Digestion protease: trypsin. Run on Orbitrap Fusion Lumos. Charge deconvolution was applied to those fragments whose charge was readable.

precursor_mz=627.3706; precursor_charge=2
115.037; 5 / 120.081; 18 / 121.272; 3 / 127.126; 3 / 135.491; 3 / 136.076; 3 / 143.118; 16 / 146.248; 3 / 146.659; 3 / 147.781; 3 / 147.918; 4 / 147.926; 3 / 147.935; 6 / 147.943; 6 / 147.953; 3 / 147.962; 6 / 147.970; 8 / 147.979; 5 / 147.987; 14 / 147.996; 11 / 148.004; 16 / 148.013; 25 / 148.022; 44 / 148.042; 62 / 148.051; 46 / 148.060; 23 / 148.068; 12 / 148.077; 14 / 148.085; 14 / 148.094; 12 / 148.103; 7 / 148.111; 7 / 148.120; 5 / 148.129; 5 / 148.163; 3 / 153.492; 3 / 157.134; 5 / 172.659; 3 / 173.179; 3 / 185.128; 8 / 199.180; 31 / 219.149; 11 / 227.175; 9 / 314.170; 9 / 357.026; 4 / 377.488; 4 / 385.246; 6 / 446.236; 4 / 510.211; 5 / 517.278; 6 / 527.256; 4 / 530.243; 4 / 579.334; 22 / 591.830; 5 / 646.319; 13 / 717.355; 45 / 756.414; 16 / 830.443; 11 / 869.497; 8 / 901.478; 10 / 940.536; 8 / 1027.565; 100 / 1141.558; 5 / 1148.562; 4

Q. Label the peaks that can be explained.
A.
m/z 185.13: y1
m/z 314.17: y2
m/z 756.41: y6
m/z 869.50: y7
m/z 940.54: y8
m/z 1027.57: y9
m/z 227.18: b2
m/z 385.25: b4
m/z 199.18: a2

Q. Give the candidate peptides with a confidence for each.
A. IISAISELLER(+10) (confident, 99%)

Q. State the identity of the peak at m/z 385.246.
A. mz=385.246; ion=b4; description=the first 4 residues (IISA), charge 1+

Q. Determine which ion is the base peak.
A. Identity of m/z 1027.565: y9 - the last 9 residues (SAISELLER), charge 1+.